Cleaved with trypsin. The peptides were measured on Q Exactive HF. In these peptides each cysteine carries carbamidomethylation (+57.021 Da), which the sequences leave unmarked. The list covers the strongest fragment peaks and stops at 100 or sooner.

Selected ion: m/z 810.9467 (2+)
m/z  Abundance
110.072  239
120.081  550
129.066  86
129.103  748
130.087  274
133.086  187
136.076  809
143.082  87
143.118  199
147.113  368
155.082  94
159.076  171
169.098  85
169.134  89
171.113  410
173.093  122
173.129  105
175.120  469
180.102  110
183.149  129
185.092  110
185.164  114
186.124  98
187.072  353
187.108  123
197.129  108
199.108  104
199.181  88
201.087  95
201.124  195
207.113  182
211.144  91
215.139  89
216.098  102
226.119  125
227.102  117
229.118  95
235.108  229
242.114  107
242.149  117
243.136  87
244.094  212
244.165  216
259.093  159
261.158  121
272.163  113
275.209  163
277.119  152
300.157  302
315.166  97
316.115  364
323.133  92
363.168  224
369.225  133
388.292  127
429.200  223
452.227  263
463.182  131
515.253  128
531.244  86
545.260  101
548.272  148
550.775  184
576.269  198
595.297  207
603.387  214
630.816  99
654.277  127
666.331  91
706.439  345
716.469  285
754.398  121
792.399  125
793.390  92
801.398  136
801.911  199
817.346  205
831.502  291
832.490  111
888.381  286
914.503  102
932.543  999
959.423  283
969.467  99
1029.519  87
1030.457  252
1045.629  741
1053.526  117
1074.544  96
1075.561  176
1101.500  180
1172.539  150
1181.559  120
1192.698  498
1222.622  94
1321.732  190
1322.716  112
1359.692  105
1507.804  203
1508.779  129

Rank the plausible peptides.
IGEEFLTDLSQLKK, probability 0.99

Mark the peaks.
932.543 y8+
129.103 y1-H2O+
1045.629 y9+
120.081 immonium F
1192.698 y10+
171.113 b2+
147.113 y1+
316.115 internal GEE
300.157 b3+
831.502 y7+
716.469 y6+
130.087 y1-NH3+
429.200 b4+
603.387 y5+
1507.804 y13+
143.118 a2+
576.269 b5+
1321.732 y11+
275.209 y2+
548.272 a5+
463.182 internal GEEF
388.292 y3+
272.163 a3+